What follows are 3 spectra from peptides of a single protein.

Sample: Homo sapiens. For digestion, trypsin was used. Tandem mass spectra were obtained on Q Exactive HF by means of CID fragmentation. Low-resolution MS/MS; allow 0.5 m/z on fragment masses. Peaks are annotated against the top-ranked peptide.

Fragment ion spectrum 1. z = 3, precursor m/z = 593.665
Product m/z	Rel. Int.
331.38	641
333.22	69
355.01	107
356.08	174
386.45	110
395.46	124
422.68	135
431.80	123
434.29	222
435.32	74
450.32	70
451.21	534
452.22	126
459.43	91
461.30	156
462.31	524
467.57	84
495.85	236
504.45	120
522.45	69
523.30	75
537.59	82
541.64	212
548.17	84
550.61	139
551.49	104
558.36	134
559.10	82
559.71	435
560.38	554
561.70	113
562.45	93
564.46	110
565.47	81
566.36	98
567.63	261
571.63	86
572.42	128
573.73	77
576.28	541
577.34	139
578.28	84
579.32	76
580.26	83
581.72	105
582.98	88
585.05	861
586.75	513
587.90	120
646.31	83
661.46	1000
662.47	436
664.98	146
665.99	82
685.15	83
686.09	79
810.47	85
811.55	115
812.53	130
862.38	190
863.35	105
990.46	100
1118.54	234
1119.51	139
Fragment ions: 331.38: y3++, 395.46: y4++, 422.68: b5-H2O++, 431.80: b5++, 434.29: b1, 435.32: b1 13C, 450.32: y5-H2O++, 451.21: y1, 452.22: y1 13C, 459.43: y5++, 495.85: b6++, 559.71: b7++, 564.46: y2, 567.63: y7++, 646.31: b3, 661.46: y3, 662.47: y3 13C, 862.38: b5, 863.35: b5 13C, 990.46: b6, 1118.54: b7, 1119.51: b7 13C
Ranking: {"[TMTpro]-EPDSEQQPLK[TMTpro]": 0.99}

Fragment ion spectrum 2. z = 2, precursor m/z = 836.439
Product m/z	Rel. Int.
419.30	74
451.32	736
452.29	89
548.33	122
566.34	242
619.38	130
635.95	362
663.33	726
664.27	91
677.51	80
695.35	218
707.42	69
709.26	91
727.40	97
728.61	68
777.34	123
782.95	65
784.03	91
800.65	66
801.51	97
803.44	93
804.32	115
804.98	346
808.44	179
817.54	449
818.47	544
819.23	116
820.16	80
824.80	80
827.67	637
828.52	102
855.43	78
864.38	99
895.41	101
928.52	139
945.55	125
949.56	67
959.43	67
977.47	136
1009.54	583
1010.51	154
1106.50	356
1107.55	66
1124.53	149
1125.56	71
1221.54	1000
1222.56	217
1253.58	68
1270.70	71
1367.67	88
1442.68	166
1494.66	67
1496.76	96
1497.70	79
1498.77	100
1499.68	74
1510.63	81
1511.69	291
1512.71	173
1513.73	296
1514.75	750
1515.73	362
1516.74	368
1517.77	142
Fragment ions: 419.30: b1, 451.32: y1, 452.29: y1 13C, 548.33: b2, 566.34: y2, 663.33: b3, 664.27: b3 13C, 677.51: y3-H2O, 695.35: y3, 777.34: b4, 808.44: y4, 827.67: parent-H2O++, 864.38: b5, 895.41: y5, 949.56: a6, 959.43: b6-H2O, 977.47: b6, 1009.54: y6, 1010.51: y6 13C, 1106.50: b7, 1124.53: y7, 1125.56: y7 13C, 1221.54: b8, 1222.56: b8 13C, 1253.58: y8
Ranking: {"[TMTpro]-NEDNSLEDK[TMTpro]": 0.99}

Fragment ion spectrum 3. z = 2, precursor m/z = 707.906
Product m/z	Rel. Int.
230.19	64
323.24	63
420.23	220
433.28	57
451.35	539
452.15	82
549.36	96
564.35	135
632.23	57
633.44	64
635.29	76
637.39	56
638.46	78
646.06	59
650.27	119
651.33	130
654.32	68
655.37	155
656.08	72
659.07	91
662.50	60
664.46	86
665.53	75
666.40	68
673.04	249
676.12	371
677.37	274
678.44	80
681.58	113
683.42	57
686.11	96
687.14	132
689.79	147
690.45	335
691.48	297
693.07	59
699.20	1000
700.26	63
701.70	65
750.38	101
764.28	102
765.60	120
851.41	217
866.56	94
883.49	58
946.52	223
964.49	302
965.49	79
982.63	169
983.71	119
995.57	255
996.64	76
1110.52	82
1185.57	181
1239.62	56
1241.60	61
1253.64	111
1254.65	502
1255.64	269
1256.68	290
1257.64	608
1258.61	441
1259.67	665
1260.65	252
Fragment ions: 420.23: b1, 433.28: y1-H2O, 451.35: y1, 549.36: b2, 564.35: y2, 632.23: b3-H2O, 633.44: y3-H2O, 650.27: b3, 651.33: y3, 699.20: parent-H2O++, 764.28: b4, 765.60: y4, 851.41: b5, 866.56: y5, 946.52: b6-H2O, 964.49: b6, 965.49: b6 13C, 995.57: y6, 996.64: y6 13C
Ranking: {"[TMTpro]-DETNSIK[TMTpro]": 0.99}

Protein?
MAX gene-associated protein (MGA, Q8IWI9).